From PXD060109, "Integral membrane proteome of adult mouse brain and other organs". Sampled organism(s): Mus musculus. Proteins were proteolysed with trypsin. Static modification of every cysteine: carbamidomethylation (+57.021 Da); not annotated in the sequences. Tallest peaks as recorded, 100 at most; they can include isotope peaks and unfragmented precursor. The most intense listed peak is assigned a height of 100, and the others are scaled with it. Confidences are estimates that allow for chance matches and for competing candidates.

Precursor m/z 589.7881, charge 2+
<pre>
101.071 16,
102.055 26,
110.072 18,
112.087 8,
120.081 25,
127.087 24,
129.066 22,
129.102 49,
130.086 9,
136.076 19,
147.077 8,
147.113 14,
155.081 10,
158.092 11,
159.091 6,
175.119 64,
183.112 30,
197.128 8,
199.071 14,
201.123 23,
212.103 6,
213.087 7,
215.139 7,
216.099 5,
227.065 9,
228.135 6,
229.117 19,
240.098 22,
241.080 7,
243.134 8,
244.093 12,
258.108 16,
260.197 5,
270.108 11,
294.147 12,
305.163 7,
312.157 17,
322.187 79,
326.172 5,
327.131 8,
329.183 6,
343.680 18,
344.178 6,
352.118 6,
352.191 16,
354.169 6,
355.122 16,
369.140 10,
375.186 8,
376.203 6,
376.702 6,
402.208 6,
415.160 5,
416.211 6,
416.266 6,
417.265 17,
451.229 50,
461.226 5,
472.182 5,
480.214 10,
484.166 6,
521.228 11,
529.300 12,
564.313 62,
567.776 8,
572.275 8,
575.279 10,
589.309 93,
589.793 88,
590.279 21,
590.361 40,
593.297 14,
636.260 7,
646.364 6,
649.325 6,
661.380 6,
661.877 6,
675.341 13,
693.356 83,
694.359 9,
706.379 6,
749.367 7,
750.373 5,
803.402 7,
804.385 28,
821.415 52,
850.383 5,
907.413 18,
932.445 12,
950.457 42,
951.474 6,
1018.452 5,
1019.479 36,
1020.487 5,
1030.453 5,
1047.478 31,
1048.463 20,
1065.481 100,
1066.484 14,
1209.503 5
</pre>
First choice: LS[Formyl]EQELEFR
Confidence in the match: 0.85
Other candidates: other (prob. 0.15)
Modified residues: formylation on S2
Elemental formula: C51H79N13O19
Calculated mass: 1177.5615 Da
Mass error: +0.1 ppm
Bond coverage: 8 of 8
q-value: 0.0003
Protein's organism: Mus musculus
Observed mass: 1177.562 Da
Labelled peaks:
* 175.119 = y(1) +R
* 322.187 = y(2) +F
* 451.229 = y(3) +E
* 564.313 = y(4) +L
* 693.356 = y(5) +E
* 821.415 = y(6) +Q
* 950.457 = y(7) +E
* 1065.481 = y(8) +S[Formyl]
* 229.117 = b(2) +LS[Formyl]
* 158.092 = y(1)-NH3
* 305.163 = y(2)-NH3
* 675.341 = y(5)-H2O
* 803.402 = y(6)-H2O
* 804.385 = y(6)-NH3
* 402.208 = y(6)-H2O^2
* 932.445 = y(7)-H2O
* 1047.478 = y(8)-H2O
* 1048.463 = y(8)-NH3
* 201.123 = a(2)
* 215.139 = int EL-CO
* 240.098 = int EQ-H2O
* 243.134 = int EL
* 258.108 = int EQ
* 101.071 = imm Q
* 102.055 = imm E
* 112.087 = imm R-NH3
* 120.081 = imm F
* 694.359 = y(5) isotope
* 1066.484 = y(8) isotope